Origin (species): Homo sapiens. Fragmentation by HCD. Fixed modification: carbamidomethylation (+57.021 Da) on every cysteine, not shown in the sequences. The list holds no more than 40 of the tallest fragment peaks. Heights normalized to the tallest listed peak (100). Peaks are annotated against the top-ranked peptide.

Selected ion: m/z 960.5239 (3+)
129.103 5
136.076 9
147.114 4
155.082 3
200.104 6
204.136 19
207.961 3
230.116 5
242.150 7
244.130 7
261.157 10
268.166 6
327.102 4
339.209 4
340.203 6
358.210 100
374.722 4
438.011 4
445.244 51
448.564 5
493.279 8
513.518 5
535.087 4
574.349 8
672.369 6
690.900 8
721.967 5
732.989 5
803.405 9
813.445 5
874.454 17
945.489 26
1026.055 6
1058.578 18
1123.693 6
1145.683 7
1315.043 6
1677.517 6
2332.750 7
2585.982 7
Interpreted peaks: 147.114 [y1 +K], 204.136 [y2 +G], 261.157 [y3 +G], 358.210 [y4 +P], 445.244 [y5 +S], 672.369 [y7 +QV], 803.405 [y8 +M], 874.454 [y9 +A], 945.489 [y10 +A], 1058.578 [y11 +L], 244.130 [b3 +AAT], 129.103 [y1-H2O], 340.203 [y4-H2O], 493.279 [b6-H2O], 155.082 [internal-PG], 200.104 [internal-AQ], 242.150 [internal-LQ], 268.166 [internal-PGL], 136.076 [Imm-Y]
Peptide: AATPGLGPLQLQQLYAAQLAAMQVSPGGK (confidence 90%)
Monoisotopic mass: 2878.5375 Da
Matched intensity: 73%
Bonds covered: 11 of 28
Protein match: Transcription factor SOX-5 (SOX5, P35711)
Residues: 328-356
Species: Homo sapiens
Stretches of unproven order: A1-T3, P4-Q18, Q23-V24